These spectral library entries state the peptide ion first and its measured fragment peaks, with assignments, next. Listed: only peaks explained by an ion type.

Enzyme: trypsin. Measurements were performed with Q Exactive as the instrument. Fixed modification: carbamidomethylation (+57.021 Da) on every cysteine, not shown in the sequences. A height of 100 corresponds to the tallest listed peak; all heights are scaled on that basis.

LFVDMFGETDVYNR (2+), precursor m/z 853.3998
233.166:100 a2
120.081:91 imm. F
953.435:85 y8
261.161:68 b2
136.076:64 imm. Y
551.295:58 y4
1346.571:48 y11
175.119:39 y1
362.173:25 FVD internal
1231.545:20 y10
767.367:20 y6
1445.637:17 y12
247.076:11 DM internal
452.227:10 y3
272.135:9 y2-NH3
158.093:8 y1-NH3
187.072:8 GE internal
935.427:7 y8-H2O
Reliability: very strong, 99%